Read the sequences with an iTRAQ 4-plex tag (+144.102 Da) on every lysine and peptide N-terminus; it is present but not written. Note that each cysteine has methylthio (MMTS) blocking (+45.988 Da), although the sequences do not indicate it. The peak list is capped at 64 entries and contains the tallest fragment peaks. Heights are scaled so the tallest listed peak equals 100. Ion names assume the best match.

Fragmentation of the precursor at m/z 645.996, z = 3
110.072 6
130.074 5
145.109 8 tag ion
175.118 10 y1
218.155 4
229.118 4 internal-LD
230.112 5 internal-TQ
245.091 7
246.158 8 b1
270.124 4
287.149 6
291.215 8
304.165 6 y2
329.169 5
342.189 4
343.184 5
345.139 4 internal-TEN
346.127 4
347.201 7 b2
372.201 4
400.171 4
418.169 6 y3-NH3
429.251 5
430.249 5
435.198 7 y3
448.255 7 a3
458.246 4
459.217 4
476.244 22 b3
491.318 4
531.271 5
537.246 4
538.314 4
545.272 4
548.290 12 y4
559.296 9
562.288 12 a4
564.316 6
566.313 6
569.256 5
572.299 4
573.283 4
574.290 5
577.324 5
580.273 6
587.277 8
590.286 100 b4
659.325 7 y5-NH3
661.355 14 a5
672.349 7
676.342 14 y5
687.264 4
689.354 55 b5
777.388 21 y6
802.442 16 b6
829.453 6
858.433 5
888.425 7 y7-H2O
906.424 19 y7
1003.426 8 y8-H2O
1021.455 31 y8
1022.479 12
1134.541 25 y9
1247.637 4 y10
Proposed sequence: TTENVLLDETQLMER
Probability correct: 99%
Alternatives: none found
PTMs: only the fixed ones
Formula: C78[13C]3H138N21[15N]O30S
Intensity explained: 69%
Backbone bonds with an ion: 14 of 14
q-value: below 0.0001
Species: Acidithiobacillus ferrooxidans
Measured neutral mass: 1934.966 Da
Order taken from the database: none

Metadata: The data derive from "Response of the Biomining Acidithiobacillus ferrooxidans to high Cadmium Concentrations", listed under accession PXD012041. This one is from Acidithiobacillus ferrooxidans ATCC 53993. Experimental condition: strain: ATCC 53993; material: cells; itraq mix: control (114), adapted to 100 mM CdSO4 (115), 60 min shock in 75 mM CdSO4 (116). Peptides were produced with trypsin as the protease. The mass spectrometer was TripleTOF 5600.